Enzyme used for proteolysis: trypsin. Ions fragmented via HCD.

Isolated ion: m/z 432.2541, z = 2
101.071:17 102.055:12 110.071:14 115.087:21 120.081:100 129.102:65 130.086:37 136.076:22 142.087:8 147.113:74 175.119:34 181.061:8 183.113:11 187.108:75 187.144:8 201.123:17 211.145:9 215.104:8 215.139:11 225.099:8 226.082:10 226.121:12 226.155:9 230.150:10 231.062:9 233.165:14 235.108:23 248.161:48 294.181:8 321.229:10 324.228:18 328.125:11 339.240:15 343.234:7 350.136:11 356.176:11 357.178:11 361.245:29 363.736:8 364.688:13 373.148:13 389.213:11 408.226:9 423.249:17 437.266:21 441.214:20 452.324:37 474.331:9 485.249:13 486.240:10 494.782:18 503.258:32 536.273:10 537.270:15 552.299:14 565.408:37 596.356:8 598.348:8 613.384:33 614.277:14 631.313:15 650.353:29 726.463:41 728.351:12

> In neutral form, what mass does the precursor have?
862.494 Da, which is the difference m/z − 1.00728 multiplied by 2.

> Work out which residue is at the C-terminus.
The residue is lysine (K).

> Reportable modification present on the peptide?
No, none.

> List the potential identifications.
QNFIITK, probability 0.98

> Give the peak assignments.
101.07 → a1
120.08 → imm(F)
129.10 → y1-H2O
130.09 → y1-NH3
147.11 → y1
225.10 → b2-H2O
226.08 → b2-NH3
230.15 → y2-H2O
248.16 → y2
343.23 → y3-H2O
361.25 → y3
373.15 → b3-NH3
423.25 → prec-H2O++
474.33 → y4
485.25 → b4-H2O
486.24 → b4-NH3
503.26 → b4
Likely also present: KPILIPQNVDR, 3+, precursor 431.60. Ions: y1 175.12, b2 226.16, b3 339.24, y3 389.21, b4 452.32, b5 565.41, y5 631.31